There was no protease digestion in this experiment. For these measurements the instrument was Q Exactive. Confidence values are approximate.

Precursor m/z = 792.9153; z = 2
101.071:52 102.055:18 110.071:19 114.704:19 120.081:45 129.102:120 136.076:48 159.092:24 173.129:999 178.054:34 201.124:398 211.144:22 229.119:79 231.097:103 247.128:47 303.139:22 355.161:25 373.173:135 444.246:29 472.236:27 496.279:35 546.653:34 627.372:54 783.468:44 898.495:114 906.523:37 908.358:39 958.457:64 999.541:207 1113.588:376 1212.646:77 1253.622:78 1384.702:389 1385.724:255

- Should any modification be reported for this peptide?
  No, there is none to report.

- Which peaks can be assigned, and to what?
  y2 at 247.13, y6 at 627.37, y7 at 783.47, y8 at 898.50, y9 at 999.54, y10 at 1113.59, y11 at 1212.65, y13 at 1384.70, b2 at 201.12, b4 at 373.17, b5 at 472.24, b9 at 958.46, y2-H2O at 229.12, b4-H2O at 355.16, a2 at 173.13, a5 at 444.25, internal-PGLLD at 496.28

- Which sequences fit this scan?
  TVGDVNTDRPGLLDL 0.99

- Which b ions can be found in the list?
  b2, b4, b5 and b9.

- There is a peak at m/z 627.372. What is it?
  Identity of m/z 627.372: y6 - the last 6 residues (PGLLDL), charge 1+.